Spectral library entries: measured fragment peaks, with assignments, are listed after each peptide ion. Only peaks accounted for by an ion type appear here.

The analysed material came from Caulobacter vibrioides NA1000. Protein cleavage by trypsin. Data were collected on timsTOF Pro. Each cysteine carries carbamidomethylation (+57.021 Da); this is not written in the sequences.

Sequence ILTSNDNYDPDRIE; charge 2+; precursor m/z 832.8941
227.173 53 b(2)
261.140 51 y(2)
397.243 44 b(4)-H2O
629.325 577 y(5)
644.323 56 b(6)
669.285 63 y(11)²⁺
710.790 36 y(12)-H2O²⁺
741.340 72 b(7)-NH3
744.348 234 y(6)
776.349 92 y(13)²⁺
823.890 111 precursor-H2O²⁺
824.377 248 precursor-NH3²⁺
904.409 49 b(8)-NH3
907.417 97 y(7)
1021.456 110 y(8)
1036.460 60 b(9)
1037.463 62 b(9)+i
1136.482 145 y(9)
1250.527 130 y(10)
1337.558 87 y(11)
1438.601 510 y(12)
1517.709 168 b(13)
1664.776 999 precursor
Confidence in the match: almost certain

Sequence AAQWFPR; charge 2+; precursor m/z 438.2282
255.146 88 y(2)-NH3
272.171 45 y(2)
419.240 306 y(3)
604.286 31 b(5)
605.317 999 y(4)
716.348 134 y(5)-NH3
733.372 421 y(5)
Confidence in the match: almost certain

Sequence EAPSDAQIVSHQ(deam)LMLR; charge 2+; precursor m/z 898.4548
288.198 29 y(2)
298.136 14 b(3)
300.118 27 int. PSD
553.221 15 b(6)-H2O
571.234 30 b(6)
604.329 18 y(10)-H2O²⁺
661.366 23 y(5)
789.902 17 y(14)-NH3²⁺
812.373 19 b(8)
885.459 52 y(7)
984.535 47 y(8)
1097.627 24 y(9)
1225.679 18 y(10)
1595.827 385 y(14)
1795.904 999 precursor
Confidence in the match: highly likely

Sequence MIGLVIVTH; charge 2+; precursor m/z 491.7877
217.134 265 a(2)
245.129 150 b(2)
270.180 470 int. GLV
284.195 112 int. IGL
302.150 148 b(3)
356.192 122 y(3)
415.233 263 b(4)
482.782 116 precursor-H2O²⁺
568.332 185 y(5)
738.445 999 y(7)
851.531 134 y(8)
Confidence in the match: almost certain

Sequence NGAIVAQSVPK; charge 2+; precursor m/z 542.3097
243.109 96 b(3)
244.167 69 y(2)
339.166 127 b(4)-NH3
356.194 227 b(4)
430.264 144 y(4)
438.229 121 b(5)-NH3
455.262 56 b(5)
509.272 63 b(6)-NH3
558.320 170 y(5)
629.360 644 y(6)
711.402 111 y(7)-NH3
728.428 999 y(7)
841.511 669 y(8)
912.551 146 y(9)
Confidence in the match: almost certain

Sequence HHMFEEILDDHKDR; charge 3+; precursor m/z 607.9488
341.638 31 b(5)²⁺
506.270 53 y(8)²⁺
555.300 44 y(4)
601.940 91 precursor-H2O³⁺
708.838 49 y(11)²⁺
785.347 100 y(6)
811.315 138 b(6)
898.441 74 y(7)
924.406 104 b(7)
1011.524 43 y(8)
1529.723 75 y(12)-H2O
1684.764 242 y(13)
1821.825 999 precursor
Confidence in the match: almost certain